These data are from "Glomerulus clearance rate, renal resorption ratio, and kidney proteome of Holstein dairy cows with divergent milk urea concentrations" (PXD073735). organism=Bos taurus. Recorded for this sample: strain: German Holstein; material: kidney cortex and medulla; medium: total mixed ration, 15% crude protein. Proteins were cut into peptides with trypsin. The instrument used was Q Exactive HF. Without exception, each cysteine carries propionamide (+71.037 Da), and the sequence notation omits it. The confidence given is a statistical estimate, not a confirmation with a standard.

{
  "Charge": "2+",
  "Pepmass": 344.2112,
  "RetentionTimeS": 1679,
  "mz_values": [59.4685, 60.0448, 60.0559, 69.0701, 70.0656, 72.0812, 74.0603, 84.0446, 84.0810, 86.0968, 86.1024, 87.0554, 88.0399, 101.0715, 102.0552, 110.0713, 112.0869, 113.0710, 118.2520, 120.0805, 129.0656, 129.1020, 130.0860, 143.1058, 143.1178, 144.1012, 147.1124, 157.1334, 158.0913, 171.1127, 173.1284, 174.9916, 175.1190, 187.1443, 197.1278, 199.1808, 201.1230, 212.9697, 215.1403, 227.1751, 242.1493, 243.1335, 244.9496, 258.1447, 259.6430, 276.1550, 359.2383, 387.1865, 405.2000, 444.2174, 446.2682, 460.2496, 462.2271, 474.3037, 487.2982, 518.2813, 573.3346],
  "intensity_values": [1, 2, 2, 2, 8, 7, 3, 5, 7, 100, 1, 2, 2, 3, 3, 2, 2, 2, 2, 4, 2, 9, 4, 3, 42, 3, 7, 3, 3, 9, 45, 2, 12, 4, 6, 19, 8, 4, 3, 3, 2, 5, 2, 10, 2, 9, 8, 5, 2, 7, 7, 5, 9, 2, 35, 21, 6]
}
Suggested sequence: SLGALAR [0.50]
Observed mass: 686.408 Da
Assignments:
a1 60.0448
immonium L/I 86.0968
internal GA-CO 101.0715
immonium R-NH3 112.0869
internal GA 129.0656
internal LG-CO 143.1178
y1-NH3 158.0913
internal LG 171.1127
a2 173.1284
y1 175.1190
b2 201.1230
internal LGA 242.1493
b3 258.1447
y3 359.2383
y5 487.2982